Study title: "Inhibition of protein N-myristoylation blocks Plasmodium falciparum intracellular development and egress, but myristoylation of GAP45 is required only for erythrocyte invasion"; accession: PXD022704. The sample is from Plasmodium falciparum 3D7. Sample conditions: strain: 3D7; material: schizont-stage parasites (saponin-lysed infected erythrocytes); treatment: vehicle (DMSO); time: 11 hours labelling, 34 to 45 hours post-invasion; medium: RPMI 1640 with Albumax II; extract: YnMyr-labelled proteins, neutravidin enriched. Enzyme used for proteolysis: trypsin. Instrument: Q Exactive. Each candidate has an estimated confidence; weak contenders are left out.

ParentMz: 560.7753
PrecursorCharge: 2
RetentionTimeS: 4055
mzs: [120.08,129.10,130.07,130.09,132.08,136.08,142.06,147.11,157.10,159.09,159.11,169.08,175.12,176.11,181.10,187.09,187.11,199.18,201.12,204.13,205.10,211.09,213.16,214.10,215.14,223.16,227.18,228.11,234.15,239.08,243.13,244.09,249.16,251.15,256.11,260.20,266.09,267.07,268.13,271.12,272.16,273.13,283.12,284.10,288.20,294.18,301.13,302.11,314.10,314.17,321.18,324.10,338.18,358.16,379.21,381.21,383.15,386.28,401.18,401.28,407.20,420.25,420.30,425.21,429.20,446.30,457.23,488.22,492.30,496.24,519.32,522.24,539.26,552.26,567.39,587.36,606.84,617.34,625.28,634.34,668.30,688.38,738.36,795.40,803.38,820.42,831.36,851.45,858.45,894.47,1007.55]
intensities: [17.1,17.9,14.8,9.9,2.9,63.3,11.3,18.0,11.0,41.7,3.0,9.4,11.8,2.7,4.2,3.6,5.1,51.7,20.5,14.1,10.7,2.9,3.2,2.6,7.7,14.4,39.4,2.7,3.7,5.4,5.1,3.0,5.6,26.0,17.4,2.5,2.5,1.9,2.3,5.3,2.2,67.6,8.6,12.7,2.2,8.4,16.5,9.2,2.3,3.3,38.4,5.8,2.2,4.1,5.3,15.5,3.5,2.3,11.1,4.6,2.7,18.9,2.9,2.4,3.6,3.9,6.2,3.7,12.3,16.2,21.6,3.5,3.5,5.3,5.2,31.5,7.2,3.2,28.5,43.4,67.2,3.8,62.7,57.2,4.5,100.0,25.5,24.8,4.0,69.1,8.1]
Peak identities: [(129.10, "y1-H2O+"), (130.09, "y1-NH3+"), (147.11, "y1+"), (159.09, "imm W"), (234.15, "y2+"), (273.13, "a2+"), (283.12, "b2-H2O+"), (284.10, "b2-NH3+"), (301.13, "b2+"), (314.17, "int(DVV)"), (321.18, "y3+"), (401.18, "int(WDV)"), (420.25, "y4+"), (519.32, "y5+"), (552.26, "prec-NH3++"), (634.34, "y6+"), (820.42, "y7+")]
Top candidate: NWWDVVSSK, probability 99%
PTMs: none | Monoisotopic mass: 1119.5349 Da | Precursor mass error: +1.0 ppm | Matched intensity: 32% | Species: Plasmodium falciparum | Order taken from the database: N1-W2
Probable co-eluting peptide: HISSNEYIIEDSFK/3 at m/z 561.27, with b2+ 251.15, y2+ 294.18, b3+ 338.18, y3+ 381.21, b4+ 425.21, y4+ 496.24, b5+ 539.26, y5+ 625.28, b6+ 668.30, y6+ 738.36, b7+ 831.36, y7+ 851.45